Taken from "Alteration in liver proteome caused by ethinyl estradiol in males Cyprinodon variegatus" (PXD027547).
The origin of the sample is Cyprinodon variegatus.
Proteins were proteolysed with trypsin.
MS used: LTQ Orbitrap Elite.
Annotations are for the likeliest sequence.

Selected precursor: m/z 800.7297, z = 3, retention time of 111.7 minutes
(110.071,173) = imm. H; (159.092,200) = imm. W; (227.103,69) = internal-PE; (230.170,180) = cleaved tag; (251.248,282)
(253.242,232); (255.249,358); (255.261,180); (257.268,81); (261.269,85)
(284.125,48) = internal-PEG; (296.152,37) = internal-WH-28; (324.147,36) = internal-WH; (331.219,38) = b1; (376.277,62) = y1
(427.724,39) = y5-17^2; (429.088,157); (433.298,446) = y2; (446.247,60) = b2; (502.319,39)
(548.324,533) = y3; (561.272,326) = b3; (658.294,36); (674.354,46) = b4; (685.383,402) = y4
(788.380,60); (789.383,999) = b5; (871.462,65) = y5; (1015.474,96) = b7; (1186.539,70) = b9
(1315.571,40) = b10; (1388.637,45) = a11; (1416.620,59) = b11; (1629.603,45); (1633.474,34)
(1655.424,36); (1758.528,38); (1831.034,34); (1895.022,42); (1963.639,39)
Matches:
- [+229.1629]-TDDIDPEGNETIWHN[+0.9840]GK[+229.1629], 0.99
Mods: a TMT 6/10/11-plex tag on the N-terminus, deamidation on N15 and a TMT 6/10/11-plex tag on K17
Calculated monoisotopic mass: 2399.1647 Da
Precursor mass error: +1.1 ppm
Matched intensity: 70%
Cleavages seen: 14 of 16
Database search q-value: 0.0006
Precursor neutral mass: 2399.167 Da
Order taken from the database: P6-E7, G8-N9